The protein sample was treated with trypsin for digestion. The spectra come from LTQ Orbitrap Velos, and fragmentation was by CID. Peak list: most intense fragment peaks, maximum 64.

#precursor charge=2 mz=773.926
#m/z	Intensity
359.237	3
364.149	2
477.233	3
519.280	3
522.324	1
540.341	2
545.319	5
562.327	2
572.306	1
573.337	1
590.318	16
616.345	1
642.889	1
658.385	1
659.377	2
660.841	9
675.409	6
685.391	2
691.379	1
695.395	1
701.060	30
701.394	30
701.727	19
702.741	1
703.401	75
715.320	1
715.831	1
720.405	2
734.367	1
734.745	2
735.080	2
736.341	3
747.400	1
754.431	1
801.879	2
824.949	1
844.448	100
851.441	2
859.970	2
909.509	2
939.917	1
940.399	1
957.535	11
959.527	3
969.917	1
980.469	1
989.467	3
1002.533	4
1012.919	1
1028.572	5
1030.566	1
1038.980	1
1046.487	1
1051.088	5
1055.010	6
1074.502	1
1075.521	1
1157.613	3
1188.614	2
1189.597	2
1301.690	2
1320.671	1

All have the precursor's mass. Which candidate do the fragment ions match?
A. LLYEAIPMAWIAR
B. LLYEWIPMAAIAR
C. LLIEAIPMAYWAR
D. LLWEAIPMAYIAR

Answer: A
Matched b and y ions per candidate: 15 for A, 8 for B, 4 for C and 5 for D.

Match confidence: very strong
Peak labels: y3+ (359.237), internal-YEA (364.149), internal-LYEA (477.233), b4+ (519.280), y4+ (545.319), a5+ (562.327), b5-H2O+ (572.306), b5+ (590.318), y11++ (660.841), a6+ (675.409), b6-H2O+ (685.391), b6+ (703.401), y6+ (747.400), y7+ (844.448), y8+ (957.535), b9+ (1002.533), y9+ (1028.572), y10+ (1157.613), b10+ (1188.614), b11+ (1301.690), y11+ (1320.671)